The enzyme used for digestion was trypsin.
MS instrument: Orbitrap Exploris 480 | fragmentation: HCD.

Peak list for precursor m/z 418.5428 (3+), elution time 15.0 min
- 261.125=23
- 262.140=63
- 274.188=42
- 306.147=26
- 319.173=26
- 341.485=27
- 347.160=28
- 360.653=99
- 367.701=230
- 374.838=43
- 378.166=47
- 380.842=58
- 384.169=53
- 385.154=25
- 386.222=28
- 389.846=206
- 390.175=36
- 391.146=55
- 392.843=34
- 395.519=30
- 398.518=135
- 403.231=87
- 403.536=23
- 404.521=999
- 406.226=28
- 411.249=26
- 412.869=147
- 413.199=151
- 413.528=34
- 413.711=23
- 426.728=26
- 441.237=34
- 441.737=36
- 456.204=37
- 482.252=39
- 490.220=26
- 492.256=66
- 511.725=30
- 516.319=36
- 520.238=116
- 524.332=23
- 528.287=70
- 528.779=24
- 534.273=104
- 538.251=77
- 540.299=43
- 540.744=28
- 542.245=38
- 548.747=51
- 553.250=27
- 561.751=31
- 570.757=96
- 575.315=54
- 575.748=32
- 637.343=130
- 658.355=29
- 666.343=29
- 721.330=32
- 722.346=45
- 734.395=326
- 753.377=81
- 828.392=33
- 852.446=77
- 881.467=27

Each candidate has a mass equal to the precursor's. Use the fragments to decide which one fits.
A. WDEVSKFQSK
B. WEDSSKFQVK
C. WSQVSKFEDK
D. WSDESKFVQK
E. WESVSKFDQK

Best fit: C

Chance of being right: 0.99
Fragment matches:
y2	262.140
b3-H2O	384.169
b3-NH3	385.154
parent-NH3^3+	412.869
parent-NH3^3+ 13C	413.199
y7^2+	426.728
y4-H2O	520.238
y9^2+	534.273
y4	538.251
y5	666.343
y6	753.377
y7	852.446
Apparently also in the isolation window: IVSAFPPHQQK (3+, m/z 417.90): y3 403.231, y5 637.343, y6 734.395, y7 881.467